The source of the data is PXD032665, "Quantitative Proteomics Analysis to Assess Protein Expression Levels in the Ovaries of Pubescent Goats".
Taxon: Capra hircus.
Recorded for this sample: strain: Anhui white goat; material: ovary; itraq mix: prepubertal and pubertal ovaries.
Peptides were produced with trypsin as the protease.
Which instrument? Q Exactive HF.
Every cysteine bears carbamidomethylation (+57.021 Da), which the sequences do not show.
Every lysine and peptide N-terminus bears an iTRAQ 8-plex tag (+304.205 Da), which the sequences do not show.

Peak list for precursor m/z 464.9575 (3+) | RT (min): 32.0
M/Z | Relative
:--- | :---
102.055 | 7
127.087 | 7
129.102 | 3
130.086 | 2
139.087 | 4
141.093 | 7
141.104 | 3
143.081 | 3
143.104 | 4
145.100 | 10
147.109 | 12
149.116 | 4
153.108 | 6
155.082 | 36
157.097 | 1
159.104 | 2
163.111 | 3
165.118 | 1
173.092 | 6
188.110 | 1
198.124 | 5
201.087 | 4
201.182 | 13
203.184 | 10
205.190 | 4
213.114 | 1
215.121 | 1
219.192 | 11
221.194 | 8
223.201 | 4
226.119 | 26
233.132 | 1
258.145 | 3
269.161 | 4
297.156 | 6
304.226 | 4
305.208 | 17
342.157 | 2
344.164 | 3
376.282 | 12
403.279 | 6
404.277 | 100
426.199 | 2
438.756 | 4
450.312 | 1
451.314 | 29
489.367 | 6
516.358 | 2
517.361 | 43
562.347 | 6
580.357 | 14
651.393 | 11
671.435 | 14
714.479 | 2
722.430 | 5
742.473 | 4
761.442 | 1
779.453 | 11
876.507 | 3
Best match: VIPGAAEK
Conf.: high
PTMs: only the fixed ones
Chemical formula: C49[13C]14H109N15[15N]2O17
Theoretical neutral mass: 1391.8598 Da
Share of listed intensity explained: 72%
Cleavages seen: 7 of 7
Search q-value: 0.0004
Protein match: Septin (SEPTIN2, A0A452G8J5)
Position in protein: 67-74
Organism: Capra hircus
Residues whose order the peaks leave open: none
Labelled peaks: 451.314 = y(1); 580.357 = y(2); 651.393 = y(3); 722.430 = y(4); 779.453 = y(5); 876.507 = y(6); 438.756 = y(6)²⁺; 404.277 = b(1); 517.361 = b(2); 671.435 = b(4); 742.473 = b(5); 562.347 = y(2)-H2O; 761.442 = y(5)-H2O; 376.282 = a(1); 489.367 = a(2); 714.479 = a(5); 127.087 = internal PG-CO; 143.081 = internal AA; 155.082 = internal PG; 173.092 = internal AE-CO; 201.087 = internal AE; 226.119 = internal PGA; 297.156 = internal PGAA; 102.055 = immonium E; 305.208 = cleaved tag